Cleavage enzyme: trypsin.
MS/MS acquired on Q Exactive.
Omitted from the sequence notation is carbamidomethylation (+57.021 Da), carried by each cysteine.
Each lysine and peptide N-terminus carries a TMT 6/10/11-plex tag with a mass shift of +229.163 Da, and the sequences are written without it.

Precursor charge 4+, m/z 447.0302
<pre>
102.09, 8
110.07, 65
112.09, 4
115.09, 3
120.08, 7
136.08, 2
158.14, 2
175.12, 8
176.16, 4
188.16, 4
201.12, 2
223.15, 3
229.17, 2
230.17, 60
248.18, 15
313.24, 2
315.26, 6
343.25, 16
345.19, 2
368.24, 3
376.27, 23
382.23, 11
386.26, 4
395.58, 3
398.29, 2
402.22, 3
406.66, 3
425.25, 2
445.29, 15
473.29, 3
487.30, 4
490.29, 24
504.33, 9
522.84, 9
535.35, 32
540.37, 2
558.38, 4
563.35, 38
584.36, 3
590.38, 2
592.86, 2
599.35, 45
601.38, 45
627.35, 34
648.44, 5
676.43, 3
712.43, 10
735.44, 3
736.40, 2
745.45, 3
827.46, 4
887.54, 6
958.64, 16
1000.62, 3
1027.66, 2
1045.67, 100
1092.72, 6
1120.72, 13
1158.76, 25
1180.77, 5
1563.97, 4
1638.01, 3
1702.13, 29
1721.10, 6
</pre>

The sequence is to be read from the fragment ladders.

Precursor at m/z 447.0302 and 4+, hence neutral mass 1784.092 Da.

y series, reading in from the C-terminus, initial value water plus a proton (19.018):
y1 376.27: +357.25 = K(+229.16)
y2 504.33: +128.06 = Q
y3 601.38: +97.05 = P
y4 958.64: +357.26 = K(+229.16)
y5 1045.67: +87.03 = S
y6 1158.76: +113.09 = L/I
Mass difference, last y ion to MH+: 626.34 = an open gap

b ladder from the N-terminus, baseline proton = 1.007:
b1 343.25: +342.24 = L/I with the terminal +229.16
b2 490.29: +147.04 = M(+15.99)
b3 627.35: +137.06 = H
b5 827.46: +200.11 = a gap, perhaps L/I + S, or T + V

The peptide in the match is LM(ox)HISKPQK, at 1784.095 Da by calculation. The masses do not tell L from I, so that choice is not read from the ladders.

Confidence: very high
Annotated peaks: 110.07 H immonium | 201.12 int IS | 230.17 tag ion | 315.26 a1 | 343.25 b1 | 376.27 y1 | 395.58 b6^3 | 445.29 int SK | 487.30 y2-NH3 | 490.29 b2 | 504.33 y2 | 540.37 int ISK-H2O | 558.38 int ISK | 563.35 b3-CH4SO | 584.36 y3-NH3 | 592.86 b6^2 | 599.35 a3 | 601.38 y3 | 627.35 b3 | 676.43 b4-CH4SO | 827.46 b5 | 958.64 y4 | 1027.66 y5-H2O | 1045.67 y5 | 1120.72 b6-CH4SO | 1158.76 y6